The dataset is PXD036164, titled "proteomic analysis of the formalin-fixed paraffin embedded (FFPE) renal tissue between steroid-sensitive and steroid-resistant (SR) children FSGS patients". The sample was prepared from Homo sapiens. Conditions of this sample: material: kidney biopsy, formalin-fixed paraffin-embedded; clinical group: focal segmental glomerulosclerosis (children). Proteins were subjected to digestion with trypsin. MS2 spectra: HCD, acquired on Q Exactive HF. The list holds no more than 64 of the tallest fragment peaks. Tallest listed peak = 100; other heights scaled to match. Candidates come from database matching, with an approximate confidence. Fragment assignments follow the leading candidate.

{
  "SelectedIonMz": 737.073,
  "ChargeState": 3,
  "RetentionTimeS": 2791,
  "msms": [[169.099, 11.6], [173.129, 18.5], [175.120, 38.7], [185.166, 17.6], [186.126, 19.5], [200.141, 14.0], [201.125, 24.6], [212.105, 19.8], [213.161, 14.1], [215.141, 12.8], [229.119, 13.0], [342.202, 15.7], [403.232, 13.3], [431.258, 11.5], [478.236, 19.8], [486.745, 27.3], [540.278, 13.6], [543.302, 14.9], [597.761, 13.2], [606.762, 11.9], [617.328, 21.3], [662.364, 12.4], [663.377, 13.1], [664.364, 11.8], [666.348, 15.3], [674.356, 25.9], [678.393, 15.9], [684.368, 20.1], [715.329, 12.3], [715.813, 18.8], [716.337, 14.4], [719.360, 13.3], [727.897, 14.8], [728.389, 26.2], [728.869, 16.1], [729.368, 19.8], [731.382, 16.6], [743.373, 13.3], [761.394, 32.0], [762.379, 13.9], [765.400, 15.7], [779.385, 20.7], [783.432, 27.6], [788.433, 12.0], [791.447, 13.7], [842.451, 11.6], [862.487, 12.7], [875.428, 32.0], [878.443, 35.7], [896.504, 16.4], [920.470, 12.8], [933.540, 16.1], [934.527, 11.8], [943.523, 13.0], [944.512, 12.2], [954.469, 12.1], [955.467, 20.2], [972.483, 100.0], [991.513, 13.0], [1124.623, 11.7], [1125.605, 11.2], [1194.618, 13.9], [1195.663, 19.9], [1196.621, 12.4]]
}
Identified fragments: 431.258 y4 | 617.328 y6 +GE | 674.356 y7 +G | 761.394 y8 +S | 875.428 y9 +N | 972.483 y10 +P | 486.745 y10²⁺ | 842.451 y17²⁺ | 213.161 b2 +LV | 684.368 b8 | 783.432 b9 +V | 896.504 b10 +L | 1124.623 b12 +LD | 215.141 y2-NH3 | 743.373 y8-H2O | 954.469 y10-H2O | 955.467 y10-NH3 | 478.236 y10-NH3²⁺ | 666.348 b8-H2O | 185.166 a2 | 731.382 p-NH3³⁺ | 342.202 int. LLD
Match: LVGQGASAVLLDLPNSGGEAQAK(+14.02) - toss-up, 50% / LVGQGASAVLLDLPNSGGE(+14.02)AQAK - long shot, 20%
Measured neutral mass: 2208.197 Da